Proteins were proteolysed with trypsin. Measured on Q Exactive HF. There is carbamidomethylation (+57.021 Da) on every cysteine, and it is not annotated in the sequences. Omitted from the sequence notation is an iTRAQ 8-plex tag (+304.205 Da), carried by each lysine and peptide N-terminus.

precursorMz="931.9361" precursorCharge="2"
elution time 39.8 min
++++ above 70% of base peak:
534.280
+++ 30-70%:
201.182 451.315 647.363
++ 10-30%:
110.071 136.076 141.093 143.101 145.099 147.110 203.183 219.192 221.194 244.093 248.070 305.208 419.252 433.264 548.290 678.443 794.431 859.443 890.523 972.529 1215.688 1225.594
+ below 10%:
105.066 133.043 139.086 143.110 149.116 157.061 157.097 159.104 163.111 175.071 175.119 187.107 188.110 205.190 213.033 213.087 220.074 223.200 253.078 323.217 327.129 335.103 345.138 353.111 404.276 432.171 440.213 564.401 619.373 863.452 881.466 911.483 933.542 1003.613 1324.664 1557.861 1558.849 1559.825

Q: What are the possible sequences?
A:
1. QDVFSTQDVVSCSS, probability 99%

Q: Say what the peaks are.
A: {"353.11": "y3", "548.29": "b2", "647.36": "b3", "794.43": "b4", "881.47": "b5", "1225.59": "b8", "1324.66": "b9", "175.07": "y2-18", "335.10": "y3-18", "863.45": "b5-18", "619.37": "a3", "327.13": "internal TQD-18", "345.14": "internal TQD", "432.17": "internal STQD", "133.04": "C(cam) immonium"}